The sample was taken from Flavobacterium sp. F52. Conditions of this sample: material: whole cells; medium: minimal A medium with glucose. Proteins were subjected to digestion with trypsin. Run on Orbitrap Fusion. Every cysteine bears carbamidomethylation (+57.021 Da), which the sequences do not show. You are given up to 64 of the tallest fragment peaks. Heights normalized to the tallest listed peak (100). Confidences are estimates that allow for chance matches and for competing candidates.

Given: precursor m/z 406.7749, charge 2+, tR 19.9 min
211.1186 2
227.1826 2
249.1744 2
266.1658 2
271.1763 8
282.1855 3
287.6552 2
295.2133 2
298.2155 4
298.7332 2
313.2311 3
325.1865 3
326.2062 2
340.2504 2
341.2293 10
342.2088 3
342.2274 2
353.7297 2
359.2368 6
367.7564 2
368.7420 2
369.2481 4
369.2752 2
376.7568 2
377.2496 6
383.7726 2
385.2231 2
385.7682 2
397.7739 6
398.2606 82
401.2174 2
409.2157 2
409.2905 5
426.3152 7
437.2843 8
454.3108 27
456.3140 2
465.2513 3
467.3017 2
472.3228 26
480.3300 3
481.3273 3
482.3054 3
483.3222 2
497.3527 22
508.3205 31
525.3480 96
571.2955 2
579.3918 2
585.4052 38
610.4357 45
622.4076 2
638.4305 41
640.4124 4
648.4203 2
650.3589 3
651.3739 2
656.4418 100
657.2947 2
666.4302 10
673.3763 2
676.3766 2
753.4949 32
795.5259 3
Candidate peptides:
  RAILALR 0.99
Monoisotopic mass: 811.5392 Da | Error: -4.9 ppm | Intensity explained: 79% | Bond coverage: 6 of 6 | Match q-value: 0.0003 | Neutral mass: 811.535 Da | Residues whose order the peaks leave open: none
Marked peaks:
211.1186 2 b2-NH3
227.1826 2 ?
249.1744 2 ?
266.1658 2 ?
271.1763 8 y2-NH3
282.1855 3 ?
287.6552 2 ?
295.2133 2 ?
298.2155 4 ?
298.7332 2 ?
313.2311 3 a3
325.1865 3 ?
326.2062 2 ?
340.2504 2 ?
341.2293 10 b3
342.2088 3 y3-NH3
342.2274 2 ?
353.7297 2 ?
359.2368 6 y3
367.7564 2 ?
368.7420 2 ?
369.2481 4 int. AILA
369.2752 2 ?
376.7568 2 ?
377.2496 6 ?
383.7726 2 ?
385.2231 2 ?
385.7682 2 ?
397.7739 6 precursor-H2O(2+)
398.2606 82 precursor-NH3(2+)
401.2174 2 ?
409.2157 2 ?
409.2905 5 ?
426.3152 7 a4
437.2843 8 b4-NH3
454.3108 27 b4
456.3140 2 ?
465.2513 3 ?
467.3017 2 ?
472.3228 26 y4
480.3300 3 ?
481.3273 3 ?
482.3054 3 ?
483.3222 2 ?
497.3527 22 a5
508.3205 31 b5-NH3
525.3480 96 b5
571.2955 2 ?
579.3918 2 ?
585.4052 38 y5
610.4357 45 a6
622.4076 2 ?
638.4305 41 b6
640.4124 4 ?
648.4203 2 ?
650.3589 3 ?
651.3739 2 ?
656.4418 100 y6
657.2947 2 ?
666.4302 10 ?
673.3763 2 ?
676.3766 2 ?
753.4949 32 ?
795.5259 3 ?